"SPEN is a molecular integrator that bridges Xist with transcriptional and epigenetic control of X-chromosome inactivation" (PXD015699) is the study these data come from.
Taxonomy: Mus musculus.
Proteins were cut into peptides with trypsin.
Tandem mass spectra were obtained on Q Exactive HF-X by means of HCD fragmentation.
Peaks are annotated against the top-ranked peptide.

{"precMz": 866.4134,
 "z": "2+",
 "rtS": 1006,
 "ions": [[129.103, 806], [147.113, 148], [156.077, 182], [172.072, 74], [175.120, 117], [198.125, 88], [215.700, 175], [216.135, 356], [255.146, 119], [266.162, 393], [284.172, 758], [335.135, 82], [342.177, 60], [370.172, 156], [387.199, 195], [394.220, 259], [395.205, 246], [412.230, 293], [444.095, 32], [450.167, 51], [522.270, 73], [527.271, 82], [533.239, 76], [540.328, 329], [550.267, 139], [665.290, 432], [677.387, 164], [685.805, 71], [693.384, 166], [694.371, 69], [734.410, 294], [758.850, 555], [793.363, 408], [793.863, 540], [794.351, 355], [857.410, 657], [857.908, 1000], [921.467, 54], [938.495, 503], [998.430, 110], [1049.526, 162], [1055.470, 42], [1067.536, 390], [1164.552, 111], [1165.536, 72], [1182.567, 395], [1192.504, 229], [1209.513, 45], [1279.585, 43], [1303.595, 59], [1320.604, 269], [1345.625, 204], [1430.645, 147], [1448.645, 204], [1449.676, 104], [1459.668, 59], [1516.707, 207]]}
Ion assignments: 147.113: y1 +K; 284.172: y2 +H; 412.230: y3 +Q; 540.328: y4 +K; 677.387: y5 +H; 734.410: y6 +G; 938.495: y8 +GF; 1067.536: y9 +E; 1182.567: y10 +D; 1345.625: y11 +Y; 1459.668: y12 +N; 1516.707: y13 +G; 758.850: y13^2; 216.135: b2 +SK; 387.199: b4 +GN; 550.267: b5 +Y; 665.290: b6 +D; 998.430: b9 +EGF; 1192.504: b11 +GH; 1320.604: b12 +K; 1448.645: b13 +Q; 793.363: b14^2 +H; 129.103: y1-18; 266.162: y2-18; 394.220: y3-18; 395.205: y3-17; 921.467: y8-17; 1049.526: y9-18; 1164.552: y10-18; 1165.536: y10-17; 198.125: b2-18; 255.146: b3-18; 370.172: b4-17; 533.239: b5-17; 1303.595: b12-17; 1430.645: b13-18; 522.270: a5; 857.410: p-18^2; 857.908: p-17^2; 172.072: internal GN; 335.135: internal GNY; 793.863: b14^2 M+1
Assignment: SKGNYDEGFGHKQHK [99%]
Error: -0.1 ppm
Explained intensity: 88%
Measured neutral mass: 1730.812 Da
Residues the ladder does not order: S1-K2, G8-F9